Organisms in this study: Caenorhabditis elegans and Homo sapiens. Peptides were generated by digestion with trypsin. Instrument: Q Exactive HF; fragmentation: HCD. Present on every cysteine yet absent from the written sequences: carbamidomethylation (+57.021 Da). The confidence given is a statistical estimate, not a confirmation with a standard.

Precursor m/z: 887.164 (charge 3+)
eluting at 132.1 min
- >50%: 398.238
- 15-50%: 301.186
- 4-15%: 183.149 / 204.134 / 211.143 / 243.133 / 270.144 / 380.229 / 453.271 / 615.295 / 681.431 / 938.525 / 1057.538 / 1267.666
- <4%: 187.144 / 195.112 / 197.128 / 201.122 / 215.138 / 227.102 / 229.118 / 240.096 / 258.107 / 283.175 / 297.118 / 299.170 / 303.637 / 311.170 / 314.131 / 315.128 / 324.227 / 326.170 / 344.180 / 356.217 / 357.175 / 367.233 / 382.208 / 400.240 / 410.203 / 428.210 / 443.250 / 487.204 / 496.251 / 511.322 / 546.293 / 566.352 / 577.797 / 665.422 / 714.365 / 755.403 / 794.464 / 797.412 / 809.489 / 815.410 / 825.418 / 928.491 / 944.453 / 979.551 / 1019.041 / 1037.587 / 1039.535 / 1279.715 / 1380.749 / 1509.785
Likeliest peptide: LTEVKDELEPLLELVEQGIIPPGK, very strong, 99%
Modifications: none
Formula: C121H203N27O39
Theoretical neutral mass: 2658.4731 Da
Matched intensity: 85%
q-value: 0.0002
Observed mass: 2658.470 Da
Order not shown by the fragments: L1-T2, K5-E7, G18-I19, G23-K24
What each peak is:
- y4, 398.238
- y3, 301.186
- b9, 1057.538
- LEPL internal, 453.271
- y4-H2O, 380.229
- EL internal, 243.133
- PL internal, 211.143
- PL-CO internal, 183.149
- y7, 681.431
- b11, 1267.666
- y9, 938.525
- y2, 204.134
- y5, 511.322
- b2, 215.138
- PLL internal, 324.227
- y10, 1037.587
- PLLEL internal, 566.352
- b8, 928.491
- b3-H2O, 326.170
- b13^2+, 755.403
- b13, 1509.785
- b2-H2O, 197.128
- y3-H2O, 283.175
- b4, 443.250
- LLE internal, 356.217
- b12, 1380.749
- PLLELV internal, 665.422
- b10^2+, 577.797
- a2, 187.144
- VEQ internal, 357.175
- b9-H2O, 1039.535
- EQ-H2O internal, 240.096
- b7, 815.410
- b7-H2O, 797.412
- EV-CO internal, 201.122
- EQ internal, 258.107
- EQG-H2O internal, 297.118
- b3, 344.180
- y12, 1279.715
- EP internal, 227.102
- QGI internal, 299.170
- EV internal, 229.118
- EQG internal, 315.128
- EQGI internal, 428.210
- DELE internal, 487.204
- PP internal, 195.112
- y8, 809.489